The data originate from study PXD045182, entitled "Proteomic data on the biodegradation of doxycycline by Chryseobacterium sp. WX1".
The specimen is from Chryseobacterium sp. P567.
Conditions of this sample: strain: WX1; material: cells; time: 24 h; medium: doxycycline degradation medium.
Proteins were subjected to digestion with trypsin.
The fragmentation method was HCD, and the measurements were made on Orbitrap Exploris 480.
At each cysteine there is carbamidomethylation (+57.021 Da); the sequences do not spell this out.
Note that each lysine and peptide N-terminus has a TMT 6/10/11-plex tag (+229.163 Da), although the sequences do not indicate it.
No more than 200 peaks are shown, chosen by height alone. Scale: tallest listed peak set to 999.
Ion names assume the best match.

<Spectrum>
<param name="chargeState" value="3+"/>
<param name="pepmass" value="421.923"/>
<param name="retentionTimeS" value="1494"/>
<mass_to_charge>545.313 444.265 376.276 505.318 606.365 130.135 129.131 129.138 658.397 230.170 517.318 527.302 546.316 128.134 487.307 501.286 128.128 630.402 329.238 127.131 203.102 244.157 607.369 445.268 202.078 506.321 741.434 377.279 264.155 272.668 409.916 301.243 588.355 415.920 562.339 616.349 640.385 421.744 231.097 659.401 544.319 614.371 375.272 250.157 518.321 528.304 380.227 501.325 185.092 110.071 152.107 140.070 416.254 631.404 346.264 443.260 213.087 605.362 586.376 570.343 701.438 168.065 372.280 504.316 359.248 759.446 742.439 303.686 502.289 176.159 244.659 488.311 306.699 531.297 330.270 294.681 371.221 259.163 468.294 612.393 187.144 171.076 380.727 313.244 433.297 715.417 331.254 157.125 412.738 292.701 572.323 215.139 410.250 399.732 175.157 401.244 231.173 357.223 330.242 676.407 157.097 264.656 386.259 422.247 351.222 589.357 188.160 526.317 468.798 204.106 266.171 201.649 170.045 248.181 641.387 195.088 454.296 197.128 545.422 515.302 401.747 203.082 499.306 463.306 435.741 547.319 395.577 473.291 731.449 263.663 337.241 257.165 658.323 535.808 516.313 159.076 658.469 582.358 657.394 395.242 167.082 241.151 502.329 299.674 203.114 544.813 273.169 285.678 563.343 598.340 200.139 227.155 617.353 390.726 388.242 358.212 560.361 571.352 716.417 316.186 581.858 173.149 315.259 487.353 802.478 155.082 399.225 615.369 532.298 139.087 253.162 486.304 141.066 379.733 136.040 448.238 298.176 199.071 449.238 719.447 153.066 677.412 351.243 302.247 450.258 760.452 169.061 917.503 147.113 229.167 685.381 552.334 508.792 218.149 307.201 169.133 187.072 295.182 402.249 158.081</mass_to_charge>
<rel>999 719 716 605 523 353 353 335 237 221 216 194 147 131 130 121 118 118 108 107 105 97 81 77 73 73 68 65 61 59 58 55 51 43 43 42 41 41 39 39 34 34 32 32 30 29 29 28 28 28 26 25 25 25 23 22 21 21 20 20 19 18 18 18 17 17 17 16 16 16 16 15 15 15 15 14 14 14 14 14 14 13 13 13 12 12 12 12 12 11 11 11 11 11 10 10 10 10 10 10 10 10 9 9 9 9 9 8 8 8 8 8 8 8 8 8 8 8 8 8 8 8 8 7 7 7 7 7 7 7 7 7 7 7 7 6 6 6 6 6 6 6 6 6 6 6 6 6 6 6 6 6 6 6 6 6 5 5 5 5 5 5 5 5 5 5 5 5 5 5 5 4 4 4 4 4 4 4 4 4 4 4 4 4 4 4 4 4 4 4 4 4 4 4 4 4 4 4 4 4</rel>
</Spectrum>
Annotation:
127.131 → tag reporter
128.128 → tag reporter
128.134 → tag reporter
129.131 → tag reporter
129.138 → tag reporter
130.135 → tag reporter
187.144 → internal TL-CO
197.128 → internal TL-H2O
203.102 → internal TE-CO
204.106 → internal TE-CO isotope
213.087 → internal TE-H2O
215.139 → internal TL
230.170 → whole tag
231.097 → internal TE
231.173 → whole tag isotope
244.157 → y2-H2O++
244.659 → y2-H2O++ isotope
253.162 → y2++
294.681 → y3-H2O++
295.182 → y3-H2O++ isotope
298.176 → internal TLT-H2O
301.243 → a1
302.247 → a1 isotope
303.686 → y3++
316.186 → internal TLT
329.238 → b1
330.242 → b1 isotope
351.222 → y4-H2O++
359.248 → y1-NH3
376.276 → y1
377.279 → y1 isotope
415.920 → prec-H2O+++
416.254 → prec-H2O+++ isotope
444.265 → b2
445.268 → b2 isotope
487.307 → y2-H2O
488.311 → y2-H2O isotope
505.318 → y2
506.321 → y2 isotope
517.318 → a3
518.321 → a3 isotope
527.302 → b3-H2O
528.304 → b3-H2O isotope
545.313 → b3
546.316 → b3 isotope
547.319 → b3 2nd isotope
588.355 → y3-H2O
589.357 → y3-H2O isotope
606.365 → y3
607.369 → y3 isotope
630.402 → a4
631.404 → a4 isotope
640.385 → b4-H2O
641.387 → b4-H2O isotope
658.397 → b4
659.401 → b4 isotope
701.438 → y4-H2O
719.447 → y4
731.449 → a5
741.434 → b5-H2O
742.439 → b5-H2O isotope
759.446 → b5
760.452 → b5 isotope
ID: VDTLTEK - near certain
Mods: only the fixed ones
Molecular formula: C50[13C]8H100N10[15N]2O18
Calculated monoisotopic mass: 1262.7488 Da
Cleavages seen: 6 of 6
Residues the ladder does not order: none